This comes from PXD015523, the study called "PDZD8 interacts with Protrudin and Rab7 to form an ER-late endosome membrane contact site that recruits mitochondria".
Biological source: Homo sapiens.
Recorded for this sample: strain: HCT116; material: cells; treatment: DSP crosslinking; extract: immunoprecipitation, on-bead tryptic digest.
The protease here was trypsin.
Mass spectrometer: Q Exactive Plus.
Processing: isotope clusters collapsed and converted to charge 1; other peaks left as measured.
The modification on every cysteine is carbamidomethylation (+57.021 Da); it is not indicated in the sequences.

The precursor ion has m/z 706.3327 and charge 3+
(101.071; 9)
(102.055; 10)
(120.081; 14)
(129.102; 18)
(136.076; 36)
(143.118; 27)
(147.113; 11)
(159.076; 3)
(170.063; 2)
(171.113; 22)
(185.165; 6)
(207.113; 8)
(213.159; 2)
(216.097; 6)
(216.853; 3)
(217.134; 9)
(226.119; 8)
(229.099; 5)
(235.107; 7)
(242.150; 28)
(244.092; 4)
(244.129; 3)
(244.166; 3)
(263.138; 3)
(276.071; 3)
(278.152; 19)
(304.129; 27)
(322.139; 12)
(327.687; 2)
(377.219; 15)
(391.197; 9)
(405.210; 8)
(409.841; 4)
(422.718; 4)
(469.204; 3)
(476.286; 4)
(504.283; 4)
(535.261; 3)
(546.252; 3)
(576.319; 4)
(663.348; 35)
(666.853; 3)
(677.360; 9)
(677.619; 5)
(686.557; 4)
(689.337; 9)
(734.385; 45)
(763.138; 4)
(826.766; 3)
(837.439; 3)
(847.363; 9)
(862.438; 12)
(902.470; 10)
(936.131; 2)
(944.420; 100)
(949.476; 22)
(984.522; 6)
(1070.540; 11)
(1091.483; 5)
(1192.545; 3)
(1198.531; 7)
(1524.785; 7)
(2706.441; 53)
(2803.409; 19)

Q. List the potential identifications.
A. GLAYVEYENESQASQAVMK
Posterior probability: 0.99

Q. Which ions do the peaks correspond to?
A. [(101.071, "Q immonium"), (102.055, "E immonium"), (129.102, "y1-H2O"), (136.076, "Y immonium"), (143.118, "a2"), (147.113, "y1"), (171.113, "b2"), (242.150, "b3"), (278.152, "y2"), (377.219, "y3"), (405.210, "b4"), (422.718, "y8-H2O^2+"), (476.286, "a5"), (504.283, "b5"), (576.319, "y5"), (663.348, "y6"), (734.385, "y7"), (862.438, "y8"), (949.476, "y9")]